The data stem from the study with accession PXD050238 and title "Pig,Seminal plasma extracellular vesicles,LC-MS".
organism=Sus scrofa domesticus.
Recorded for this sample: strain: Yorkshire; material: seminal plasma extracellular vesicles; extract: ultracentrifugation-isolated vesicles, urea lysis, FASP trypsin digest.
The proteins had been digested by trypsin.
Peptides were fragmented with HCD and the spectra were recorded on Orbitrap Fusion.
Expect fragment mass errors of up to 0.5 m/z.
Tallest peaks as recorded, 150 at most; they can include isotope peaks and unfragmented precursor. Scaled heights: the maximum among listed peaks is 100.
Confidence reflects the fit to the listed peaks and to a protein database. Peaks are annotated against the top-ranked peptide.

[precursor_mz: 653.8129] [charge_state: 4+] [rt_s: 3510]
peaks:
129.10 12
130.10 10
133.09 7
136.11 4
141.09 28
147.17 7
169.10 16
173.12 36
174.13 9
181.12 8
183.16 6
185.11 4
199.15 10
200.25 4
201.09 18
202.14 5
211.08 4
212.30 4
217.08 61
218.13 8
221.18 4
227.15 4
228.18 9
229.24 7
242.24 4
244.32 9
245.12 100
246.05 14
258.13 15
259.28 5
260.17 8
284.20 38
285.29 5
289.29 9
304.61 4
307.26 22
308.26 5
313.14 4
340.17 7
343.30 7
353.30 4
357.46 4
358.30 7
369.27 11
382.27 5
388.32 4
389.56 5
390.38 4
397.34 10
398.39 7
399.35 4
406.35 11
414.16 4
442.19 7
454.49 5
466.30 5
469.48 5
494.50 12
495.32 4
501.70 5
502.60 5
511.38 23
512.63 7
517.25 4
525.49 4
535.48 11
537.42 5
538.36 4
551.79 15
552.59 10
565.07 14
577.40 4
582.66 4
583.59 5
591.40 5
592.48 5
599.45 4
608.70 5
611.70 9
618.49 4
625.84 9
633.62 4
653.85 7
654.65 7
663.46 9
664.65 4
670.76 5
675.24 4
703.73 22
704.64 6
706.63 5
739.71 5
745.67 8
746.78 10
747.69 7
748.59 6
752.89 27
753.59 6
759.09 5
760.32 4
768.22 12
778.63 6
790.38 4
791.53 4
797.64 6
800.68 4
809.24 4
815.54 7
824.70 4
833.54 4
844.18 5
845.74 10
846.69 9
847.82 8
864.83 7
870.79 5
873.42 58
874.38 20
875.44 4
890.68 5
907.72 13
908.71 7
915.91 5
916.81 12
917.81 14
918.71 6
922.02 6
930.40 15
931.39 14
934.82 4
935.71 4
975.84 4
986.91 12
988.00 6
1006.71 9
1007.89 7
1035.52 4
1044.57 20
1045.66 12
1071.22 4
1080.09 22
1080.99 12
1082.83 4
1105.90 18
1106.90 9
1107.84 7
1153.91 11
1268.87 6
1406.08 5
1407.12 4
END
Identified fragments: 147.17 = y1, 307.26 = y2, 406.35 = y3, 535.48 = y4, 663.46 = y5, 907.72 = y7, 1006.71 = y8, 703.73 = y11^2+, 768.22 = y12^2+, 930.40 = y15^2+, 986.91 = y16^2+, 245.12 = b2, 358.30 = b3, 1153.91 = b20^2+, 129.10 = y1-18, 289.29 = y2-18, 217.08 = a2, 664.65 = y5 M+1, 908.71 = y7 M+1, 1007.89 = y8 M+1
Hits:
1) DELPADLNPLEHDFVEDKEVC[Carbamidomethyl]K, 0.99
Observed mass: 2611.222 Da
Stretches of unproven order: D1-E2, P4-D6, N8-L10, H12-F14, E16-D17